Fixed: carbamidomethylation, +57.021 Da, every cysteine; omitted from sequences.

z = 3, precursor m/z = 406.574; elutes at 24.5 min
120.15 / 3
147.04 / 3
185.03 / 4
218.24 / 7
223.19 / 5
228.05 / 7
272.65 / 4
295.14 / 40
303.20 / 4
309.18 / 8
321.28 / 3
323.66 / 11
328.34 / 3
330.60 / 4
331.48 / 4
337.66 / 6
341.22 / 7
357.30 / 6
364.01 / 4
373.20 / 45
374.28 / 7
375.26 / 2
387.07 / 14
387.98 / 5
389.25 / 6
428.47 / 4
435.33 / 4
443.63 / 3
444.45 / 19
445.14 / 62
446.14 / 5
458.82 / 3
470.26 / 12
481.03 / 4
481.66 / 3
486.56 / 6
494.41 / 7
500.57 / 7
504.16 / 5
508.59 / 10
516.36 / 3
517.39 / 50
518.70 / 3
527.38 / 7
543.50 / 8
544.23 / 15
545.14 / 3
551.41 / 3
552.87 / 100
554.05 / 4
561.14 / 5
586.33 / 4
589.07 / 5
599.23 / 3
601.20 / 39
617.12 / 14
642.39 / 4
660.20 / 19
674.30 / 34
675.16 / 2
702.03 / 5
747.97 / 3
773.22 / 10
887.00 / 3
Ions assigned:
147.04,y1
445.14,y4
544.23,y5
552.87,y10^2
504.16,b4
561.14,b5
674.30,b6
337.66,b6^2
773.22,b7
387.07,b7^2
444.45,b8^2
446.14,y4 iso1
545.14,y5 iso1
675.16,b6 iso1
What it could be:
  LDM(ox)KGLVNLAK (confidence 0.98)
Chemical formula: C53H96N14O16S
Monoisotopic mass: 1216.6849 Da
Intensity explained: 40%
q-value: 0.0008
Residues the ladder does not order: D2-K4, L9-A10

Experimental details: Protease: trypsin. Acquisition: CID on LTQ Orbitrap. Expect fragment mass errors of up to 0.5 m/z.